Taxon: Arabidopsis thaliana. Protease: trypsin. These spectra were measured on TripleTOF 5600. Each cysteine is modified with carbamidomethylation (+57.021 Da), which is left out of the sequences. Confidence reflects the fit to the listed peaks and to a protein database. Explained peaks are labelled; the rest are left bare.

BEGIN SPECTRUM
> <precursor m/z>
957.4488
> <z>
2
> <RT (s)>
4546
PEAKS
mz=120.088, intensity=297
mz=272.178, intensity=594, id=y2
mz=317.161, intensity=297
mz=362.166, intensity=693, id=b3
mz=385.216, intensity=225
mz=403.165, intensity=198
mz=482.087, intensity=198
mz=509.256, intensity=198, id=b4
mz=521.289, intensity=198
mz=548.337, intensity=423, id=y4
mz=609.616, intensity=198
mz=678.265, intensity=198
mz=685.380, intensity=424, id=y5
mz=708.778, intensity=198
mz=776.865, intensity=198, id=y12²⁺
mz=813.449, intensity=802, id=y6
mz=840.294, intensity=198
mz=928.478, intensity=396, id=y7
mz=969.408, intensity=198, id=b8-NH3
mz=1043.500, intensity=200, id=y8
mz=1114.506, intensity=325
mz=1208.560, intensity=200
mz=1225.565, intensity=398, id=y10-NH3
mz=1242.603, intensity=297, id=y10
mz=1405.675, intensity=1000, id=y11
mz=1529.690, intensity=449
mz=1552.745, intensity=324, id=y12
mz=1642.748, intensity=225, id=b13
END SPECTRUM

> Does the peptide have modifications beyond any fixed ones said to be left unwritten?
No.

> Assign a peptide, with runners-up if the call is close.
1. DVFFYQADDQHYIPR	confident, 99%